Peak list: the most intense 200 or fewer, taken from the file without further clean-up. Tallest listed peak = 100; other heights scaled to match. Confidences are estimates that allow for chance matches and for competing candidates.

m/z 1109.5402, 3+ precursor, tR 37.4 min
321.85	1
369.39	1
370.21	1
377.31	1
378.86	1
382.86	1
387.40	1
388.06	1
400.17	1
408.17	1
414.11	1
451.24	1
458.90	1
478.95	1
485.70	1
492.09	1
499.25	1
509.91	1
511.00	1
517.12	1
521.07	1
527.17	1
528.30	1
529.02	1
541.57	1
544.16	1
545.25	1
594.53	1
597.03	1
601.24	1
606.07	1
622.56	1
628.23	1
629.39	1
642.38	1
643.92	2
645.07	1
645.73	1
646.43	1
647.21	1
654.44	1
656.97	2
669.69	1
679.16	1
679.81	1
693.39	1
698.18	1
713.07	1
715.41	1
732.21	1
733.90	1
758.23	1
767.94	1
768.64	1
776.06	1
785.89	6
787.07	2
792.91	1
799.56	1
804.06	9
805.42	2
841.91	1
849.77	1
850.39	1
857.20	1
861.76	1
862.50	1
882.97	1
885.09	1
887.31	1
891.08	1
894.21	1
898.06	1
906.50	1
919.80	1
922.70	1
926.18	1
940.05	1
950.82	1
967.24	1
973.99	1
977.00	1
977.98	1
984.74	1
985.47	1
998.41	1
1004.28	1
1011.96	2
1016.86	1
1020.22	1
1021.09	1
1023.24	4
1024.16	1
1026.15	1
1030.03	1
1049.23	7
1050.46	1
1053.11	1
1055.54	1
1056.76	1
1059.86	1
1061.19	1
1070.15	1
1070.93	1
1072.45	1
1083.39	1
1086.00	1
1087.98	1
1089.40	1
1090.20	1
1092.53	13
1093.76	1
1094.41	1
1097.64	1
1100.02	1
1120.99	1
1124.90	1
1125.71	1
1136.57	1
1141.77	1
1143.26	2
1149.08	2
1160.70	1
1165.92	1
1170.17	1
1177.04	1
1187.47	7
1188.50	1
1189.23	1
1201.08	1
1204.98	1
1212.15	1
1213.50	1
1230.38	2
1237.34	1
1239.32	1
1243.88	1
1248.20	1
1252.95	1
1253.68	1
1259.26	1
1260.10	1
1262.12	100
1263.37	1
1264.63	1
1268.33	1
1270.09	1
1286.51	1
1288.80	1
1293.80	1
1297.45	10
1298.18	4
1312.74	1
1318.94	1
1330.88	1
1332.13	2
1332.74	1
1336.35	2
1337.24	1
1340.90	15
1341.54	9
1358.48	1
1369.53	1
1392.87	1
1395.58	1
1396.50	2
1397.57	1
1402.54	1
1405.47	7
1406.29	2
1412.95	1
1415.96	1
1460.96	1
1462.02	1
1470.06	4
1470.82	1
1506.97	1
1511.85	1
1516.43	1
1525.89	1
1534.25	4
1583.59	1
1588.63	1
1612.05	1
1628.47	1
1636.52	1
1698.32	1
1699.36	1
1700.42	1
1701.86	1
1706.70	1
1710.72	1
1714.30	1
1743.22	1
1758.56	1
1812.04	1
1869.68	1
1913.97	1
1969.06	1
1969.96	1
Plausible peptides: {"C(+57.02)VQEESAPEISGNQVDLLAVPLDKQDNDS(+27.99)K": "very weak"}
Precursor neutral mass: 3325.599 Da
Fragment annotation: 643.92 [y11²⁺], 804.06 [b7], 1023.24 [y28³⁺], 1049.23 [y19²⁺], 1092.53 [y20²⁺], 1143.26 [b10], 1149.08 [y21²⁺], 1187.47 [y10], 1188.50 [y10 13C], 1262.12 [y23²⁺], 1297.45 [y24²⁺ or b24²⁺], 1340.90 [y25²⁺], 1405.47 [y26²⁺], 1470.06 [y27²⁺], 1534.25 [y28²⁺]

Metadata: The sample comes from Trichococcus patagoniensis. Experimental condition: strain: DSM 18806T; material: cells; treatment: growth at 0 °C; extract: French press lysate, in-gel tryptic digest; fraction: gel slice d. The proteins had been digested by trypsin. The instrument in this experiment was LTQ Orbitrap; ions were fragmented by CID. Fragment tolerance: 0.5 m/z.